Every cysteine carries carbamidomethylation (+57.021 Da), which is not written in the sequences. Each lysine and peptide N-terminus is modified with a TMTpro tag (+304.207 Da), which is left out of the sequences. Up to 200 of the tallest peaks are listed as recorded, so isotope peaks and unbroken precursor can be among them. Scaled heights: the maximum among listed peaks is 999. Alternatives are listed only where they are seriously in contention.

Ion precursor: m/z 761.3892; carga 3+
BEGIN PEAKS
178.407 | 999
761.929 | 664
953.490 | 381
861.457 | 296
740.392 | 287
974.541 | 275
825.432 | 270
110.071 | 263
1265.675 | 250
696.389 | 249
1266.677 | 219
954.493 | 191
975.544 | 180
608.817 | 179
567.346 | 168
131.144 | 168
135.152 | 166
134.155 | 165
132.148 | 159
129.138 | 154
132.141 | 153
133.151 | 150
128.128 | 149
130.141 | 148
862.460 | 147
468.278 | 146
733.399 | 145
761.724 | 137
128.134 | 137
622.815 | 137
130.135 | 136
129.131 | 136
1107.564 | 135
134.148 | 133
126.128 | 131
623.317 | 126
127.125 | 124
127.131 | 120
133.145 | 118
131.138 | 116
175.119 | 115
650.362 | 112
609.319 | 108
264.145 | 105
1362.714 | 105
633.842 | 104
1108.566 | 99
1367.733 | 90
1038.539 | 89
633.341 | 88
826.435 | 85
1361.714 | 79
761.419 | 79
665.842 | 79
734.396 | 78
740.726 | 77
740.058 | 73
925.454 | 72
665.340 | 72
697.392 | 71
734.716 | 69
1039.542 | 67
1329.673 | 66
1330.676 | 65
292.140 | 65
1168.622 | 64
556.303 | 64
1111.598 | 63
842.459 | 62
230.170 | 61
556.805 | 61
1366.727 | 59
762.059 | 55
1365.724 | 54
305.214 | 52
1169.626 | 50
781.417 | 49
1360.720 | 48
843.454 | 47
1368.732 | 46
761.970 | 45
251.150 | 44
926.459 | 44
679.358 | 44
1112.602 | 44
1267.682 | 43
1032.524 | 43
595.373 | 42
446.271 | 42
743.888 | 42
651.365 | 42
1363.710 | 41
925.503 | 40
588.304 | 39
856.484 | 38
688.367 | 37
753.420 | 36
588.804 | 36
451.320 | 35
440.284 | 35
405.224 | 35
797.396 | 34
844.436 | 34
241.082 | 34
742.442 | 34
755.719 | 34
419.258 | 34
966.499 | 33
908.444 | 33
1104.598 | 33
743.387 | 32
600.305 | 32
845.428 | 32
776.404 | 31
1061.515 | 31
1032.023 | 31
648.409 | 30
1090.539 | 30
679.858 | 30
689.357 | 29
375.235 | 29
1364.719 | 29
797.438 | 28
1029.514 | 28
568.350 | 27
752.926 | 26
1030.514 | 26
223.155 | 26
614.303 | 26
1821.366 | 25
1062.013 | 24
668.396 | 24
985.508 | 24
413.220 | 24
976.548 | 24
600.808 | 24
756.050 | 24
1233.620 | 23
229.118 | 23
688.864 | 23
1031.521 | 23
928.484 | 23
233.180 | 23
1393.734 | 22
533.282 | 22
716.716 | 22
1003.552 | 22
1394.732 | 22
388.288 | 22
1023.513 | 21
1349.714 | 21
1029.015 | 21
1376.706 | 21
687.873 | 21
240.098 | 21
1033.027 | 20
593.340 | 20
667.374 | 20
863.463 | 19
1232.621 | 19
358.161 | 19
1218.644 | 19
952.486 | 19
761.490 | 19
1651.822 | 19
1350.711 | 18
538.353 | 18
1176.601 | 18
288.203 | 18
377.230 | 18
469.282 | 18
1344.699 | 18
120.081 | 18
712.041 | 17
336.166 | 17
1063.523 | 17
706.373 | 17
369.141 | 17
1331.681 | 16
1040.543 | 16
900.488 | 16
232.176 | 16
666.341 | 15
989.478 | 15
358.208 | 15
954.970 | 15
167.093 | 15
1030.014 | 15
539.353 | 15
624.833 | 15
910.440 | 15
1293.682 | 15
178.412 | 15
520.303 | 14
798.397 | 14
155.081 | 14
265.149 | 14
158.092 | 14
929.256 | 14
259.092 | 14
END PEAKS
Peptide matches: {"YVEEQPGHLQM(ox)GFASIR": "very high"}
Modifications: oxidation on M11
Formula: C95[13C]7H157N25[15N]2O30S
Monoisotopic mass: 2281.1486 Da
Error: -1.2 ppm
Backbone bonds with an ion: 16 of 16
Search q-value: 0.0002
Source protein: MICOS complex subunit MIC27 (APOOL, Q6UXV4)
Order not shown by the fragments: none
Peak annotations: b5 (953.49), y8-CH4SO (861.46), y9-CH4SO (974.54), b4 (825.43), immonium H (110.07), y12-CH4SO (1265.68), b3 (696.39), y12-CH4SO M+1 (1266.68), b5 M+1 (954.49), y9-CH4SO M+1 (975.54), b2 (567.35), reporter (131.14), reporter (135.15), reporter (134.16), reporter (132.15), reporter (129.14), reporter (132.14), reporter (133.15), reporter (128.13), reporter (130.14), y8-CH4SO M+1 (862.46), b1 (468.28), y7-CH4SO (733.40), reporter (128.13), b8²⁺ (622.82), reporter (130.14), reporter (129.13), b7 (1107.56), reporter (134.15), reporter (126.13), b8²⁺ M+1 (623.32), reporter (127.13), reporter (127.13), reporter (133.15), reporter (131.14), y1 (175.12), y6 (650.36), b7 M+1 (1108.57), y9 (1038.54), y6-NH3 (633.34), b4 M+1 (826.44), y12²⁺ M+1 (665.84), y7-CH4SO M+1 (734.40), precursor-CH4SO³⁺ (740.06), y8 (925.45), y12²⁺ (665.34), b3 M+1 (697.39), y9 M+1 (1039.54), y12 (1329.67), y12 M+1 (1330.68), PGH internal (292.14), y11-CH4SO (1168.62), y10-CH4SO²⁺ (556.30), y10-CH4SO (1111.60), y10-CH4SO²⁺ M+1 (556.81), intact tag (305.21), y11-CH4SO M+1 (1169.63), y8 M+1 (926.46), b9²⁺ (679.36), y10-CH4SO M+1 (1112.60), y12-CH4SO M+2 (1267.68), b6-H2O (1032.52), y4 (446.27), b10²⁺ M+1 (743.89), y6 M+1 (651.37), y10²⁺ (588.30), y10²⁺ M+1 (588.80), a1 (440.28), PGHL internal (405.22), y7 (797.40), precursor-NH3³⁺ (755.72), b10²⁺ (743.39), b7-NH3 (1090.54), b9²⁺ M+1 (679.86), y3 (375.24), a4 (797.44), b2 M+1 (568.35), b8-NH3²⁺ (614.30), a3 (668.40), y9-CH4SO M+2 (976.55), precursor-NH3³⁺ M+1 (756.05), y11 M+1 (1233.62), y13-CH4SO (1393.73), PGHLQ internal (533.28), y13-CH4SO M+1 (1394.73), y5 (593.34), y8-CH4SO M+2 (863.46), y11 (1232.62), VEE internal (358.16), y15-CH4SO (1651.82), y2 (288.20), b1 M+1 (469.28), immonium F (120.08), y12 M+2 (1331.68), y9 M+2 (1040.54), y12²⁺ M+2 (666.34), b15-NH3²⁺ (989.48), y3-NH3 (358.21), b13-NH3²⁺ (910.44), y7 M+1 (798.40), y1-NH3 (158.09)
Probably co-isolated: NTFNFGSK, 2+, precursor 761.93. Ions: y1 (451.32), b2 (520.30), y2 (538.35), y3 (595.37), b3 (667.37), y4 (742.44), b4 (781.42), y5 (856.48), b5 (928.48), b6 (985.51), y6 (1003.55), y7 (1104.60)

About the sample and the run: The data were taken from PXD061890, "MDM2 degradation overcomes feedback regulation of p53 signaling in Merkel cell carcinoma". The sample was obtained from Homo sapiens. The digestion used trypsin. Spectra were acquired by HCD fragmentation; the instrument was Orbitrap Fusion Lumos.